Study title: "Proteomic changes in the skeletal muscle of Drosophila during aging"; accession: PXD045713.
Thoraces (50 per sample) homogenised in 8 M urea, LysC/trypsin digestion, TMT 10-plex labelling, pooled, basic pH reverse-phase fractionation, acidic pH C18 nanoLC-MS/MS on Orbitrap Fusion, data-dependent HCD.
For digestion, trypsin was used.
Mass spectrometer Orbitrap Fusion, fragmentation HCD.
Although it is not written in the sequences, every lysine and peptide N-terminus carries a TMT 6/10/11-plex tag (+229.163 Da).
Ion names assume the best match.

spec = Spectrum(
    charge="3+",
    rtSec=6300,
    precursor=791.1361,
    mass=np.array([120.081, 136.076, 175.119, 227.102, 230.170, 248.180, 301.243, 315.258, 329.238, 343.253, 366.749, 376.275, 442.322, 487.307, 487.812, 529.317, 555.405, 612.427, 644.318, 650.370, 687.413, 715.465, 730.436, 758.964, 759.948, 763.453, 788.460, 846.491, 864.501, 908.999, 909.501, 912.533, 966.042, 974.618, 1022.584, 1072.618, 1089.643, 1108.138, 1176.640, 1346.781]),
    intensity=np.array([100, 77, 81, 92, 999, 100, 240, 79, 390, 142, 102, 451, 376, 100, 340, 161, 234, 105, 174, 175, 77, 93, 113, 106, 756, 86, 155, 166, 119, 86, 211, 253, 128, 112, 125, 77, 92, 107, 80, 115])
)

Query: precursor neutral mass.
The calculation (m/z − 1.00728) × 3 returns 2370.386 Da.

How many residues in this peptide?
Its length is 18 residues.

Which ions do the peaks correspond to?
m/z 230.170: tag ion
m/z 301.243: a1
m/z 329.238: b1
m/z 366.749: y4++
m/z 376.275: y1
m/z 442.322: b2
m/z 487.812: y6++
m/z 555.405: b3
m/z 612.427: b4
m/z 715.465: y4-NH3
m/z 730.436: y11++
m/z 908.999: y15++
m/z 912.533: b7
m/z 974.618: y6
m/z 1072.618: y7-NH3
m/z 1089.643: y7
m/z 1346.781: y10

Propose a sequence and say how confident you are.
VLIGGQDISAVDLESLRK
Conf.: 0.99

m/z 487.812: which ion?
mz=487.812; ion=y6++; description=the last 6 residues (LESLRK), charge 2+

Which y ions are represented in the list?
y1, y4, y6, y7, y10, y11 and y15.

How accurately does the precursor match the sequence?
The theoretical m/z is 791.1369, which gives an error of -1.0 ppm.

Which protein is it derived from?
Iron-sulfur clusters transporter ABCB7, mitochondrial (ABCB7, Q9W0C5), residues 542 to 559; number of other genes with the same peptide: 2.